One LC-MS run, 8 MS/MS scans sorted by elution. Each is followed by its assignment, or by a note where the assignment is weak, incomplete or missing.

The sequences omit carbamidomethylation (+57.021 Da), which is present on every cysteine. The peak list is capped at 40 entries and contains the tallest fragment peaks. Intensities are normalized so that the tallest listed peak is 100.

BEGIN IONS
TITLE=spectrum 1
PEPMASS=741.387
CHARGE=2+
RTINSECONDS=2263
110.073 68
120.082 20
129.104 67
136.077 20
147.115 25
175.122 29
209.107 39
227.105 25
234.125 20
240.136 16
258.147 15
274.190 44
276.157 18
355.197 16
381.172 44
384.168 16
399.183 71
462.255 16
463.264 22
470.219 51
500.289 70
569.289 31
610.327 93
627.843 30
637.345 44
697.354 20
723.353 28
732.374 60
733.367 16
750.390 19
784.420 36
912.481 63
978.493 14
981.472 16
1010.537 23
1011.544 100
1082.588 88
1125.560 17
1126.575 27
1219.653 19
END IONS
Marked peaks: 175.12: y1 +R; 274.19: y2 +V; 500.29: y4 +PE; 637.35: y5 +H; 784.42: y6 +F; 912.48: y7 +Q; 1011.54: y8 +V; 1082.59: y9 +A; 1219.65: y10 +H; 610.33: y10(2+); 399.18: b3 +NFH; 470.22: b4 +A; 569.29: b5 +V; 697.35: b6 +Q; 981.47: b8 +FH; 381.17: b3-H2O; 234.13: a2; 732.37: precursor-NH3(2+); 209.11: HA internal; 227.11: PE internal; 110.07: immonium H; 120.08: immonium F
Top candidate: NFHAVQFHPEVR as its M+1 isotope
Probability correct: 0.99
Share of listed intensity explained: 72%; Bonds covered: 9 of 11; Stretches of unproven order: N1-F2, P9-E10

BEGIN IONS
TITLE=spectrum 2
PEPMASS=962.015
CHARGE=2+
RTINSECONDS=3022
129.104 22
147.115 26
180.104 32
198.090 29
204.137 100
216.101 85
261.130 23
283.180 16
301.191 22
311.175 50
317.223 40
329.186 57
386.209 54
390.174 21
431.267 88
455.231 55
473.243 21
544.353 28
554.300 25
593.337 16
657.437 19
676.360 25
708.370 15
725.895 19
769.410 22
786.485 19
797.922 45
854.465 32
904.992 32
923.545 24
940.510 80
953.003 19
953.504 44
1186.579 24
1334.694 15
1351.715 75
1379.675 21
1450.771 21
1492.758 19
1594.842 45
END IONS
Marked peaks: 147.12: y1 +K; 204.14: y2 +G; 317.22: y3 +I; 431.27: y4 +N; 544.35: y5 +I; 657.44: y6 +L; 786.49: y7 +E; 923.55: y8 +H; 1351.72: y12; 676.36: y12(2+); 725.90: y13(2+) +V; 769.41: y14(2+) +S; 1594.84: y15 +G; 797.92: y15(2+); 854.47: y16(2+) +I; 904.99: y17(2+) +T; 216.10: b2 +(+43.01)-AT; 329.19: b3 +I; 386.21: b4 +G; 473.24: b5 +S; 1379.68: b13; 1492.76: b14 +I; 129.10: y1-H2O; 1334.69: y12-NH3; 198.09: b2-H2O; 311.18: b3-H2O; 455.23: b5-H2O; 554.30: b6-H2O; 301.19: a3; 953.00: precursor-H2O(2+); 953.50: precursor-NH3(2+)
Top candidate: (+43.01)-ATIGSVGNEQHELINIGK
Probability correct: 0.90
Share of listed intensity explained: 83%; Bonds covered: 14 of 17; Stretches of unproven order: G7-Q10

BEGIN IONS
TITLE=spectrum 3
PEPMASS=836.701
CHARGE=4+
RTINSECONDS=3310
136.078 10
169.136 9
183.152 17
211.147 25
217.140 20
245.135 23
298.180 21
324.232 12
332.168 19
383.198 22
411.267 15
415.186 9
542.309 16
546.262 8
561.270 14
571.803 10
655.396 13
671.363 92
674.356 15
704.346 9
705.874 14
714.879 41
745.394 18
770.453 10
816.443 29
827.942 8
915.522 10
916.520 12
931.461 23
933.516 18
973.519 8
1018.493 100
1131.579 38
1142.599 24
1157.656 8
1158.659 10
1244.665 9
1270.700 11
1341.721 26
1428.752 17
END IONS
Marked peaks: nothing assigned
Top candidate: unassigned

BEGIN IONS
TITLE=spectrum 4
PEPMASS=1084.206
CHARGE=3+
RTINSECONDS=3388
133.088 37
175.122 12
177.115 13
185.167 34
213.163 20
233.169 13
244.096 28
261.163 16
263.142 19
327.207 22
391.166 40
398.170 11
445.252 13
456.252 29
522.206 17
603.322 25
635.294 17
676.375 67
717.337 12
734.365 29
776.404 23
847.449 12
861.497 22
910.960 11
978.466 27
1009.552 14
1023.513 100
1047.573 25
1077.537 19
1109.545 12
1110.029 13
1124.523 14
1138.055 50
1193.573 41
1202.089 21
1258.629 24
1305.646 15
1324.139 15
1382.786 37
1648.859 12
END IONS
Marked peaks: 676.38: y6; 861.50: y8 +GK; 1047.57: y9 +W; 1648.86: y16; 910.96: y18(2+) +GN(+0.98); 1023.51: y20(2+) +PQ; 1109.55: y22(2+) +GD; 1138.06: y23(2+) +G; 1202.09: y24(2+) +Q; 1258.63: y25(2+) +I; 1324.14: y26(2+) +M; 213.16: b2 +VI; 327.21: b3 +N; 456.25: b4 +E; 603.32: b5 +F; 734.37: b6 +M; 847.45: b7 +I; 1193.57: y24-NH3(2+); 717.34: b6-NH3; 185.17: a2; 244.10: NE internal; 391.17: NEF internal; 398.17: GDPQ internal; 522.21: NEFM internal
Top candidate: VINEFMIQGGDPQGN(+0.98)GTGGESIWGKPFGVEK as its M+1 isotope
Probability correct: 0.90
Share of listed intensity explained: 69%; Bonds covered: 14 of 30; Stretches of unproven order: V1-I2, G10-D11, P12-Q13, G14-N15, G16-I22, G24-K25, P26-K31

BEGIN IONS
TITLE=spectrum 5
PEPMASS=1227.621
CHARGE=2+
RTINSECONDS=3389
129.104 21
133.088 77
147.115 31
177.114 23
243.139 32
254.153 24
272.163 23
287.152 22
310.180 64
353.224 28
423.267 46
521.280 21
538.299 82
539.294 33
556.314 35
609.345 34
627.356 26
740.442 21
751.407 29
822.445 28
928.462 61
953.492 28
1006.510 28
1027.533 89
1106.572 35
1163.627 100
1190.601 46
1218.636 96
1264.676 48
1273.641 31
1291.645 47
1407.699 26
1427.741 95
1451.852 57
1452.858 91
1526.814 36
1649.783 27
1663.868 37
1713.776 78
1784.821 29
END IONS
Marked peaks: 147.12: y1 +K; 1713.78: y15; 1784.82: y16 +A; 272.16: b3 +GIT; 556.31: b6 +VNA; 740.44: b8 +IA; 129.10: y1-H2O; 1649.78: y15-CH4SO; 254.15: b3-H2O; 353.22: b4-H2O; 538.30: b6-H2O; 539.29: b6-NH3
Top candidate: GITVNAIAPGFIETDM(+15.99)TDELSDK as its M+1 isotope
Probability correct: 0.50
Other candidates: GITVNAIAP(+15.99)GFIETDMTDELSDK as its M+1 isotope (confidence 0.05); anything else (confidence 0.45)
Same sequence; the site is what is uncertain.

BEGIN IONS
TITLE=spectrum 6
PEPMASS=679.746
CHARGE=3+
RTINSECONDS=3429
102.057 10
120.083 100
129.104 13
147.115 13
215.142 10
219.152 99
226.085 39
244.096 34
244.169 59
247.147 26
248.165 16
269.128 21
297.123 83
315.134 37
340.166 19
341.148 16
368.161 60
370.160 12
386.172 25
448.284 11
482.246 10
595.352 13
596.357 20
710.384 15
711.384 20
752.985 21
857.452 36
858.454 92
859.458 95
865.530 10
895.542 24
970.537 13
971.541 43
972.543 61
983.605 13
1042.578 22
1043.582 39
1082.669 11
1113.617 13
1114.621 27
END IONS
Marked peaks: 147.12: y1 +K; 244.17: y2 +P; 983.61: y9; 1082.67: y10 +V; 752.99: y14(2+); 895.54: y17(2+) +GNN; 247.15: b2 +FV; 129.10: y1-H2O; 219.15: a2; 120.08: immonium F
Top candidate: FVGNNPVLLVGNKVDLLPK as its M+1 isotope
Probability correct: 0.90
Share of listed intensity explained: 29%; Bonds covered: 6 of 18; Stretches of unproven order: F1-V2, G3-N5, P6-L9, G11-L17

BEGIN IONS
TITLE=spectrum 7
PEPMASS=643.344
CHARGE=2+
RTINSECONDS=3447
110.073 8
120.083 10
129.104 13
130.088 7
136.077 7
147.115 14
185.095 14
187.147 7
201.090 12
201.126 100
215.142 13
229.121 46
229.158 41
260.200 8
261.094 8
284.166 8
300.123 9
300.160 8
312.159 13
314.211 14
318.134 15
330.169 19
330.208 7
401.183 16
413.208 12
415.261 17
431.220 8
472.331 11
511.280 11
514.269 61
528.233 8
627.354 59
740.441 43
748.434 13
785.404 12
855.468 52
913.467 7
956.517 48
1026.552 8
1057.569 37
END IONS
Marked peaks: 401.18: y3 +N(-17.03)ER; 514.27: y4 +I; 627.35: y5 +I; 740.44: y6 +L; 855.47: y7 +D; 956.52: y8 +T; 1057.57: y9 +T; 229.12: b2 +DL; 330.17: b3 +T; 431.22: b4 +T; 312.16: b3-H2O; 413.21: b4-H2O; 528.23: b5-H2O; 201.13: a2; 187.15: LT-CO internal; 215.14: LT internal; 300.12: TTD-H2O internal; 318.13: TTD internal
Top candidate: DLTTDLIIN(-17.03)ER
Probability correct: 0.70
Other candidates: anything else (confidence 0.30)

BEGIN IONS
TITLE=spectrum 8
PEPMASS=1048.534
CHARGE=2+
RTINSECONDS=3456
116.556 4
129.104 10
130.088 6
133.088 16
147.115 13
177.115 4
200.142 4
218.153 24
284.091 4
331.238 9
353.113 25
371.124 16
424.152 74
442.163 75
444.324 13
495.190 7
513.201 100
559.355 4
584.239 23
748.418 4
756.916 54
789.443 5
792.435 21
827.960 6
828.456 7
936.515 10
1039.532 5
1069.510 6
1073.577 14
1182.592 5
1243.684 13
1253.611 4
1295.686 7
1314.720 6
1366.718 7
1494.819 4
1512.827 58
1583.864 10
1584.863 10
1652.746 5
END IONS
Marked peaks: 147.12: y1 +K; 218.15: y2 +A; 331.24: y3 +L; 444.32: y4 +L; 559.36: y5 +D; 789.44: y7 +TE; 936.52: y8 +F; 1073.58: y9 +H; 1243.68: y11 +GL; 1314.72: y12 +A; 1512.83: y14 +PT; 756.92: y14(2+); 1583.86: y15 +A; 792.44: y15(2+); 827.96: y16(2+) +A; 284.09: b3 +EN(-17.03)G; 371.12: b4 +S; 442.16: b5 +A; 513.20: b6 +A; 584.24: b7 +A; 1652.75: b17; 129.10: y1-H2O; 130.09: y1-NH3; 200.14: y2-H2O; 1494.82: y14-H2O; 353.11: b4-H2O; 424.15: b5-H2O; 495.19: b6-H2O; 1039.53: precursor-H2O(2+); 828.46: y16(2+)+i; 1584.86: y15+i
Top candidate: EN(-17.03)GSAAAPTAGLHFTEDLLAK
Probability correct: 0.70
Other candidates: anything else (confidence 0.30)

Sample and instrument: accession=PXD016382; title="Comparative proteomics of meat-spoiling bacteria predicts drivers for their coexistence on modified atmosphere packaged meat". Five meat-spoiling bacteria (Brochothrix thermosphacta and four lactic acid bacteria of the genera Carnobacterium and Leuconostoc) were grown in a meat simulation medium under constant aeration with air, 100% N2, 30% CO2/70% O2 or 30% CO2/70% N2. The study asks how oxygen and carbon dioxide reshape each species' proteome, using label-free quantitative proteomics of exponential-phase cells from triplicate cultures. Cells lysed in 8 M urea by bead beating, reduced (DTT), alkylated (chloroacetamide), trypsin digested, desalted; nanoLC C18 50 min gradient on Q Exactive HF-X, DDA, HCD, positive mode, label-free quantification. Sample details: material: bacterial cells; medium: meat simulation medium; time: exponential growth phase. enzyme=trypsin. Measured on Q Exactive HF-X (HCD).